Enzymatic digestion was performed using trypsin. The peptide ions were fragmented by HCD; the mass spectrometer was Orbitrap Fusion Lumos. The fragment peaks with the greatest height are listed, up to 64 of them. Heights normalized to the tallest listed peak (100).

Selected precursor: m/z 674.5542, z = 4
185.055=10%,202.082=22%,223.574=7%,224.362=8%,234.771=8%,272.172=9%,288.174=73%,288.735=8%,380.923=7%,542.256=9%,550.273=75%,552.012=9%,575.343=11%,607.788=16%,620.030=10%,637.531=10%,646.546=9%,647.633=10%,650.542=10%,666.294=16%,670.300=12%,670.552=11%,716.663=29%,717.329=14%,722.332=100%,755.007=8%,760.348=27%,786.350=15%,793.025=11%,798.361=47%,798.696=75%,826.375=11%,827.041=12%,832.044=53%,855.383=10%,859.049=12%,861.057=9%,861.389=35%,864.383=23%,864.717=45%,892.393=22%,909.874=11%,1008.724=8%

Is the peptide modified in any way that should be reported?
No modifications to list.

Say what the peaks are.
y20^3 iso1 798.696
y9^2 550.273
y4^2 288.174
y21^3 832.044
y20^3 798.361
y19^3 760.348
y15^2 892.393
b2 202.082
y10^2 607.788
y13^2 786.350
p-NH3^4 670.300
p-NH3^4 iso1 670.552
y4 575.343
b2-NH3 185.055
y22^3 861.057
y2 272.172

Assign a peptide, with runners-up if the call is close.
* NSTNNPQRPDQNDDHGSQDFRPR [firm]

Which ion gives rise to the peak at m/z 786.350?
You are looking at y13^2 at m/z 786.350, which corresponds to the last 13 residues (QNDDHGSQDFRPR), charge 2+.